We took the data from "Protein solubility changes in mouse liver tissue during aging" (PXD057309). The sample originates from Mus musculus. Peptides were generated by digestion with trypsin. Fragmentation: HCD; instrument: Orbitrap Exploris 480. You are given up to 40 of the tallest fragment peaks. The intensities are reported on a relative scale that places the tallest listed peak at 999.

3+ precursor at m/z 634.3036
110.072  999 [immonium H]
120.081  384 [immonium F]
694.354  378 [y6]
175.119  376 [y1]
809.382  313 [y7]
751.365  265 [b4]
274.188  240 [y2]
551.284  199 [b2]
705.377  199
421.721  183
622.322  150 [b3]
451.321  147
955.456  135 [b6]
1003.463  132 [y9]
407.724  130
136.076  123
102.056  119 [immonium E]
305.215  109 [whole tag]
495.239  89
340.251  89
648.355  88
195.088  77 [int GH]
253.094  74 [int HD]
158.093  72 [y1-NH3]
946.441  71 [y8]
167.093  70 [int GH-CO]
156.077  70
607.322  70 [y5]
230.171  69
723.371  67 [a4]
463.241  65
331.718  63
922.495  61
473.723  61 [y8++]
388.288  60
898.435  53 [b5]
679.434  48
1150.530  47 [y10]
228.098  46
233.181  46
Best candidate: (tmtpro)-MDAEFGHDSGFEVR
Estimated confidence: 99%
Elemental formula: C76[13C]7H122N20[15N]2O27S; Share of listed intensity explained: 74%; Cleavages seen: 10 of 13; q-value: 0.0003; Taxon: Mus musculus; Order taken from the database: M1-D2, G10-E12